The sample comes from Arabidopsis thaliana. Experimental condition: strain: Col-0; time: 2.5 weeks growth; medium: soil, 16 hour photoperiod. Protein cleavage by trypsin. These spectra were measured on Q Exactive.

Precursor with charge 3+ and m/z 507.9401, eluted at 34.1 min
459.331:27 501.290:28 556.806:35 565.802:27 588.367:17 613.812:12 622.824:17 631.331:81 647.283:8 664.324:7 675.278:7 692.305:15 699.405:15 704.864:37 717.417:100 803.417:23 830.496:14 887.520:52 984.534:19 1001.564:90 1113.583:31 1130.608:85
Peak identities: 459.331 is y4, 501.290 is y9++, 556.806 is y10-H2O++, 565.802 is y10++, 588.367 is y5, 622.824 is y11-NH3++, 631.331 is y11++, 675.278 is b6-NH3, 692.305 is b6, 699.405 is y6-H2O, 704.864 is y12++, 717.417 is y6, 830.496 is y7, 887.520 is y8, 984.534 is y9-NH3, 1001.564 is y9, 1113.583 is y10-NH3, 1130.608 is y10
Sequences that fit:
1. LFMENGIEELAKK - 99%
Modified residues: none; Precursor error: +5.0 ppm; Share of listed intensity explained: 93%; Measured neutral mass: 1520.798 Da; Order not shown by the fragments: L10-K13